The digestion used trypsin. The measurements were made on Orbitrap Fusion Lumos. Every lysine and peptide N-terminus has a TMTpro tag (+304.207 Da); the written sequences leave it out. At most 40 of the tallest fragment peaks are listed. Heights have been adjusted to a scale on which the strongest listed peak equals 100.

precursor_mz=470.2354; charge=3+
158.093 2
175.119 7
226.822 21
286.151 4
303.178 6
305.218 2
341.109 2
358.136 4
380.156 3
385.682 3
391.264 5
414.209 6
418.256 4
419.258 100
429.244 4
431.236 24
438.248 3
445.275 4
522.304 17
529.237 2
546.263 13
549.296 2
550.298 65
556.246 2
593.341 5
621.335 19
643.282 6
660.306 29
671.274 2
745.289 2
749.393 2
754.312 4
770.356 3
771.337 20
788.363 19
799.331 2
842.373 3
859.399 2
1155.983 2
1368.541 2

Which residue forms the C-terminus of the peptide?
Arginine, symbol R.

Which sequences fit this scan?
NMAQNDQQR, confident, 99%

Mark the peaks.
158.09 (y1-NH3) | 175.12 (y1) | 286.15 (y2-NH3) | 303.18 (y2) | 358.14 (internal QND) | 385.68 (y6-H2O++) | 391.26 (a1) | 414.21 (y3-NH3) | 419.26 (b1) | 431.24 (y3) | 522.30 (a2) | 529.24 (y4-NH3) | 546.26 (y4) | 550.30 (b2) | 593.34 (a3) | 621.34 (b3) | 643.28 (y5-NH3) | 660.31 (y5) | 749.39 (b4) | 770.36 (y6-H2O) | 771.34 (y6-NH3) | 788.36 (y6) | 842.37 (y7-NH3) | 859.40 (y7)

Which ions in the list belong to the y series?
y1, y2, y3, y4, y5, y6 and y7.

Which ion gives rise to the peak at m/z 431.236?
It is y3 at m/z 431.236: the last 3 residues (QQR), charge 1+.